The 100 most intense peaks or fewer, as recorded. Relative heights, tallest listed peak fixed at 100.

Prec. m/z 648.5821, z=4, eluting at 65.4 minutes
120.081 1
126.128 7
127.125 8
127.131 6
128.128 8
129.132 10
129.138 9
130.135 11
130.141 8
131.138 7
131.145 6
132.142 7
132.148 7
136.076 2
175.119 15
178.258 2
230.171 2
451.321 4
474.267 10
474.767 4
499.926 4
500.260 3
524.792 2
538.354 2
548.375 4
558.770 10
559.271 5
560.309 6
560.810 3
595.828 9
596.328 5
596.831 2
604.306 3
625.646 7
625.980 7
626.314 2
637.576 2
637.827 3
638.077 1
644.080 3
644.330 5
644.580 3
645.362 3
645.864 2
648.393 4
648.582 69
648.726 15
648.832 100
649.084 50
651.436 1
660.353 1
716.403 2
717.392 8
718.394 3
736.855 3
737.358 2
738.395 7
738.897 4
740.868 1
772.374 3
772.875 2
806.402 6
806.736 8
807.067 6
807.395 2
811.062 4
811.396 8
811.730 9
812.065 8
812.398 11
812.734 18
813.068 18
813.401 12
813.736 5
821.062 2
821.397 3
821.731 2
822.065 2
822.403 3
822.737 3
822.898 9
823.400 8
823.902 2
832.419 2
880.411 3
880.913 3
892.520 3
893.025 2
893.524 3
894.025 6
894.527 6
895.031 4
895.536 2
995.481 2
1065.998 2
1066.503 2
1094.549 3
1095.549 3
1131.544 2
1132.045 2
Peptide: [TMTpro]-RGTGGVDTAAVADVYDISNIDR with a sodium ion in place of a proton (+21.982 Da) (unlocalised) - fairly high
From protein: Creatine kinase S-type, mitochondrial (Ckmt2, Q6P8J7)
Protein positions: 354-375
Annotated peaks: reporter (126.13); reporter (127.13); reporter (127.13); reporter (128.13); reporter (129.13); reporter (129.14); reporter (130.14); reporter (130.14); reporter (131.14); reporter (131.15); reporter (132.14); reporter (132.15); immonium Y (136.08); y1 (175.12); b7++ (474.27); b7++ isotope (474.77); b8++ (524.79); b9++ (560.31); b9++ isotope (560.81); b10++ (595.83); b10++ isotope (596.33); b10++ 2nd isotope (596.83); y5 (604.31); parent-H2O++++ (644.08); parent-NH3++++ (644.33); parent-NH3++++ isotope (644.58); b11++ (645.36); b11++ isotope (645.86); parent++++ (648.58); parent++++ isotope (648.83); parent++++ 2nd isotope (649.08); b5-NH3 (716.40); y6 (717.39); y6 isotope (718.39); y13++ (736.86); y13++ isotope (737.36); b13-NH3++ (740.87); y14++ (772.37); y14++ isotope (772.88); y15++ (822.90); y15++ isotope (823.40); y15++ 2nd isotope (823.90); y7 (832.42); y16++ (880.41); y16++ isotope (880.91); y8 (995.48); y21++ (1066.00); y21++ isotope (1066.50); y9 (1094.55); y9 isotope (1095.55)

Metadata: The sample analysed here came from Mus musculus. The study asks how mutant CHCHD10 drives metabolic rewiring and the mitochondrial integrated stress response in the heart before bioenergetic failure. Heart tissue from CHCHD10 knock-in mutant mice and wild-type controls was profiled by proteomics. Experimental condition: material: heart. enzyme=trypsin. Tandem mass spectra were obtained on Orbitrap Fusion Lumos by means of HCD fragmentation.